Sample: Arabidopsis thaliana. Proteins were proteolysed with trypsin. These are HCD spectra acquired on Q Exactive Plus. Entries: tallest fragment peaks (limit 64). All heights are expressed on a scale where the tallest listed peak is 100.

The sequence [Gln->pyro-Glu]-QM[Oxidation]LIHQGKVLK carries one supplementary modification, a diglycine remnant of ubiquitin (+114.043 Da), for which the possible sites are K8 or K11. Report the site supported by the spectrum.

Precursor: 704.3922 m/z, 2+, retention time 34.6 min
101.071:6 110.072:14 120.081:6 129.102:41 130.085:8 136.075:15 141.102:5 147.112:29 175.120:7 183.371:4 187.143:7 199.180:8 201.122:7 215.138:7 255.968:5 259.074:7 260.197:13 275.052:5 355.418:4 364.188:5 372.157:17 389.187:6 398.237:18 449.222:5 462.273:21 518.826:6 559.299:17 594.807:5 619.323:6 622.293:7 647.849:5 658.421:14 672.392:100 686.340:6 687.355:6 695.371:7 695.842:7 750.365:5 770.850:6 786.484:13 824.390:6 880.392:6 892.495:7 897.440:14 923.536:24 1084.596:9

Fits K8, not K11: y1 at 147.112 and y2 at 260.197. The peptide is [Gln->pyro-Glu]-QM[Oxidation]LIHQGK[GG]VLK; the site is K8.

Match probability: 0.99
Identified fragments: 147.112 (y1), 260.197 (y2), 658.421 (y5), 786.484 (y6), 923.536 (y7), 462.273 (y7++), 259.074 (b2), 372.157 (b3), 622.293 (b5), 750.365 (b6), 129.102 (y1-H2O), 130.085 (y1-NH3), 672.392 (precursor-CH4SO++), 101.071 (immonium Q), 110.072 (immonium H)